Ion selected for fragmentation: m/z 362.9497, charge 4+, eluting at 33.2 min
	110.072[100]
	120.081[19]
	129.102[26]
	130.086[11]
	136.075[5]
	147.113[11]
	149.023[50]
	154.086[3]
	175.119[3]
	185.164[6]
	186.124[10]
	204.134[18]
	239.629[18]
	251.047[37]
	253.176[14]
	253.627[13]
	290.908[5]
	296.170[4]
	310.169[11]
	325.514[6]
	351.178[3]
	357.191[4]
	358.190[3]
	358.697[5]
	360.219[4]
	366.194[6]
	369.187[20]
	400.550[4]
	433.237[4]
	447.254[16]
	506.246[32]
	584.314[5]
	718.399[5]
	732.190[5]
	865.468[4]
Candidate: RPDHLVFHSGVGK
Est. probability: 0.99
Precursor error: +0.9 ppm; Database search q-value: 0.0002; Species: Aedes aegypti; Precursor neutral mass: 1447.770 Da
Annotated peaks:
110.072 → Imm-H
120.081 → Imm-F
129.102 → y1-H2O
130.086 → y1-NH3
147.113 → y1
186.124 → y2-H2O
204.134 → y2
253.627 → b4++
310.169 → b5++
351.178 → b3-H2O
357.191 → y7-H2O++
358.697 → precursor-NH3++++
360.219 → y4
366.194 → y7++
369.187 → b3
433.237 → b7++
447.254 → y5
506.246 → b4
584.314 → y6
718.399 → b6
865.468 → b7

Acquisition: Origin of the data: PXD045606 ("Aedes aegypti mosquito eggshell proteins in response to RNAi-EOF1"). Sample from Aedes aegypti aegypti. Recorded for this sample: material: eggshell from mature ovarian follicles; extract: 6 M guanidine hydrochloride extraction, gel band; time: 4 days after blood meal. Protein digestion was performed with trypsin. Data acquired on Q Exactive Plus.